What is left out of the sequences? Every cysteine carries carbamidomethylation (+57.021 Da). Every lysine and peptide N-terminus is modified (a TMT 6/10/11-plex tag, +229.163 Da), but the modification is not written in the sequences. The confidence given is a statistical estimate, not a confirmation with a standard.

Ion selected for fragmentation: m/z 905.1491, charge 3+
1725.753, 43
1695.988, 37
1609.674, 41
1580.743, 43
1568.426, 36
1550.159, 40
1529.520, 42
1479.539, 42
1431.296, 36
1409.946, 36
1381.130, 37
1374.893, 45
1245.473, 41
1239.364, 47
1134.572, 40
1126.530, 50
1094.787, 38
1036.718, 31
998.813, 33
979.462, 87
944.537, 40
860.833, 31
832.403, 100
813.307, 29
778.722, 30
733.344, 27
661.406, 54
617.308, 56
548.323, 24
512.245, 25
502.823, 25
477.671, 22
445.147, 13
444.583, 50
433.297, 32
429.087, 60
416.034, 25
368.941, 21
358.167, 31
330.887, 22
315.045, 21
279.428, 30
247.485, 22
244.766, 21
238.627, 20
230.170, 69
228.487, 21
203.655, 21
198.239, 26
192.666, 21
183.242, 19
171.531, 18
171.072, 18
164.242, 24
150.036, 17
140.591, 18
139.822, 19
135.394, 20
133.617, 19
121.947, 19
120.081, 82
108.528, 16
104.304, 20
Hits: {"DTNGSQFFITTVQTPWLDGK": "high, 90%"}
Modified residues: only the fixed ones
Molecular formula: C118[13C]8H191N27[15N]2O37
Monoisotopic mass: 2712.4165 Da
Explained intensity: 29%
Cleavages seen: 8 of 19
Order not shown by the fragments: D1-G4, S5-Q6, I9-T14, P15-W16, G19-K20
Fragment matches: 120.081 [imm(F)], 230.170 [tag ion], 433.297 [y2], 512.245 [int. PWLD], 548.323 [y3], 617.308 [b4], 661.406 [y4], 832.403 [b6], 944.537 [y6], 979.462 [b7], 1126.530 [b8]

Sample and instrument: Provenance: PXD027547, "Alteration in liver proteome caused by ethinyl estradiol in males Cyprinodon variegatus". The sample is from Cyprinodon variegatus. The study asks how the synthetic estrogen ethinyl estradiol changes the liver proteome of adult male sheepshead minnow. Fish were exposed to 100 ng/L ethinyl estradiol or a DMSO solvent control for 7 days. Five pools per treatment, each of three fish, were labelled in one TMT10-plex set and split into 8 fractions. The sample: run type: fraction series; material: liver; sex: male; TMT mix: 5 ethinyl estradiol 100 ng/L pools and 5 solvent control (DMSO) pools; time: 7 days exposure. The proteins had been digested by trypsin. What were the spectra measured on? LTQ Orbitrap Elite.